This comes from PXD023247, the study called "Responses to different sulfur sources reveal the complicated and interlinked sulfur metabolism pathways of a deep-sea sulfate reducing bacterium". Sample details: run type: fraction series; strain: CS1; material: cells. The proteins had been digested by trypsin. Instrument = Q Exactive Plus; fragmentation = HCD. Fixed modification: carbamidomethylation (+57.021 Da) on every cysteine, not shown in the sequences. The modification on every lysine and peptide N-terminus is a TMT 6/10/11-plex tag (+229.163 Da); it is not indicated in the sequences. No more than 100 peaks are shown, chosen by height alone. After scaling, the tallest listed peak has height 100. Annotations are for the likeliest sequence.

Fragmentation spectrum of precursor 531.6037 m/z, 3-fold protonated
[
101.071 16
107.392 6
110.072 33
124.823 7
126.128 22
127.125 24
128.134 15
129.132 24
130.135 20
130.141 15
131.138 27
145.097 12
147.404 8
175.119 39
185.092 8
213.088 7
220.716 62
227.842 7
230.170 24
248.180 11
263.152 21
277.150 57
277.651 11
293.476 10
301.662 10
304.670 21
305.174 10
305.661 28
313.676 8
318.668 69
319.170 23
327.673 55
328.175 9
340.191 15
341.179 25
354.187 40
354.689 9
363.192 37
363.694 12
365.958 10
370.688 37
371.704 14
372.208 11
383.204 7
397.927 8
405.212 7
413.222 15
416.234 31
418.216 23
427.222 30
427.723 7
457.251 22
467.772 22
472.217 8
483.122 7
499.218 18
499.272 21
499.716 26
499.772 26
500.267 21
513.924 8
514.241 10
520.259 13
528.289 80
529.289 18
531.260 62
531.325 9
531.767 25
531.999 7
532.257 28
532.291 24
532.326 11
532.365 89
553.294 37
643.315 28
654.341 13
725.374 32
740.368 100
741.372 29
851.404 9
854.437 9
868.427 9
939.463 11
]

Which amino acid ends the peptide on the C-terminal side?
Residue: arginine (R).

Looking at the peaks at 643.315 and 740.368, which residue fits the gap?
With a residue mass of 97.053, proline (P) matches the gap of 97.053.

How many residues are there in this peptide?
The peptide has 13 residues.

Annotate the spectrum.
175.119,y(1)
457.251,y(4)
528.289,y(5)
643.315,y(6)
740.368,y(7)
370.688,y(7)++
868.427,y(8)
939.463,y(9)
416.234,b(2)
553.294,b(3)
277.150,b(3)++
654.341,b(4)
327.673,b(4)++
725.374,b(5)
363.192,b(5)++
427.222,b(6)++
383.204,y(3)-NH3
851.404,y(8)-NH3
318.668,b(4)-H2O++
354.187,b(5)-H2O++
418.216,b(6)-H2O++
185.092,PD-CO internal
213.088,PD internal
101.071,imm(Q)
110.072,imm(H)
230.170,cleaved tag
126.128,reporter
127.125,reporter
128.134,reporter
129.132,reporter
130.135,reporter
130.141,reporter
131.138,reporter
277.651,b(3)++ M+1
319.170,b(4)-H2O++ M+1
328.175,b(4)++ M+1
354.689,b(5)-H2O++ M+1
363.694,b(5)++ M+1
427.723,b(6)++ M+1
529.289,y(5) M+1
741.372,y(7) M+1

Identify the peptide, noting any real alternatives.
ADHTAQPDAGPQR
Chance of being right: 0.99

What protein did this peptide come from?
Probable cytosol aminopeptidase (pepA, A0ABX6NJZ2), residues 95 to 107.

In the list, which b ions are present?
b2, b3, b4, b5 and b6.

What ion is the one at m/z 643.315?
That's y(6) at m/z 643.315, in other words the last 6 residues (DAGPQR), charge 1+.